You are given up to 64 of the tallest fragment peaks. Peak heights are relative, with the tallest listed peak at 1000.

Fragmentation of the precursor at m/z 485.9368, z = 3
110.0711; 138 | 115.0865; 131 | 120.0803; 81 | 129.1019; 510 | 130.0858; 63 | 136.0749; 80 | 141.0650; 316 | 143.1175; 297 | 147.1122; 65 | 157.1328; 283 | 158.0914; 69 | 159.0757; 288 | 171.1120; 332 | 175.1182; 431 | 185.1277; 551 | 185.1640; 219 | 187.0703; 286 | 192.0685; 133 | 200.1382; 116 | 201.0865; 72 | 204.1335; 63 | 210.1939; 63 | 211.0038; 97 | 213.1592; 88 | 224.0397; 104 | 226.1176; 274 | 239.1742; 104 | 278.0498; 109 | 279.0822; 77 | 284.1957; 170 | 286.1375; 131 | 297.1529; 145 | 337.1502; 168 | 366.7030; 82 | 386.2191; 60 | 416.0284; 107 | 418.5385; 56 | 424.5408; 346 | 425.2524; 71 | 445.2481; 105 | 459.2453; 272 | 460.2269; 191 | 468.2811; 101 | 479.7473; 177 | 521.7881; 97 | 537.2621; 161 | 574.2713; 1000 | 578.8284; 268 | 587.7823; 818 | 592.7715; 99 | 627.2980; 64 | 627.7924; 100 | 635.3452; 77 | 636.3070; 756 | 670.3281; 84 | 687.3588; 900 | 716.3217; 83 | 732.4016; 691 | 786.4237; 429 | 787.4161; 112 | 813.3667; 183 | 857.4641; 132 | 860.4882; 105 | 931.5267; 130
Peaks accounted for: y1+ (175.1182) | y5+ (635.3452) | y6+ (732.4016) | y6++ (366.7030) | y7+ (860.4882) | y8+ (931.5267) | y10++ (578.8284) | y10+++ (386.2191) | b2+ (171.1120) | y1-NH3+ (158.0914) | y9-NH3++ (521.7881) | a2+ (143.1175) | imm(Y) (136.0749)
Putative peptide: VAEPQAKPPTVYR
ID confidence: 0.99
PTMs: none
Calculated mass: 1454.7882 Da
Neutral mass: 1454.789 Da

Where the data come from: The digestion used trypsin. The spectra were recorded on Q Exactive HF.